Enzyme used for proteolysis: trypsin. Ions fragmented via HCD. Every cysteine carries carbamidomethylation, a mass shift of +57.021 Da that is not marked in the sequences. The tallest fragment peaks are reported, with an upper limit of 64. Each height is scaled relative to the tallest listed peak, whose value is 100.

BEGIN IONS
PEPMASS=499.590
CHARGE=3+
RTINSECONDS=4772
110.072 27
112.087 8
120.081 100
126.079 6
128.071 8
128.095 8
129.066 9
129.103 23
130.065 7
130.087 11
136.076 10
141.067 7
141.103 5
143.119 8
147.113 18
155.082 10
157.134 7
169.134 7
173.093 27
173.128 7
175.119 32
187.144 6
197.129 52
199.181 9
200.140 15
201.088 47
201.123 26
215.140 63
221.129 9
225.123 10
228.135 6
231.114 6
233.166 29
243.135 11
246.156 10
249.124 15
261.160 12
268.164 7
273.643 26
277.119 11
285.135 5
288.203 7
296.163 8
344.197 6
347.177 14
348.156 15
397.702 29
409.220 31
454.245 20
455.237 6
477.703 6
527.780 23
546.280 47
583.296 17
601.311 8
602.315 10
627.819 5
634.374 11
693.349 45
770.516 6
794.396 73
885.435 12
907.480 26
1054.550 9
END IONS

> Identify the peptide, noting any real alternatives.
ELAEFLTFHYAR (firm)

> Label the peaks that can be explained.
  110.072 H immonium
  112.087 R-17 immonium
  120.081 F immonium
  136.076 Y immonium
  173.093 int. AE-28
  175.119 y1
  201.088 int. AE
  215.140 a2
  221.129 int. TF-28
  225.123 b2-18
  231.114 int. TF-18
  233.166 int. FL-28
  243.135 b2
  246.156 y2
  249.124 int. TF
  261.160 int. FL
  273.643 y4^2
  277.119 int. EF
  285.135 int. FH
  296.163 b3-18
  347.177 y5^2
  348.156 int. AEF
  397.702 y6^2
  409.220 y3
  454.245 y7^2
  527.780 y8^2
  546.280 y4
  583.296 y9-18^2
  627.819 y10^2
  693.349 y5
  794.396 y6
  907.480 y7
  1054.550 y8

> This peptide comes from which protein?
RAS protein activator like-3 (RASAL3, Q86YV0), residues 434 to 445.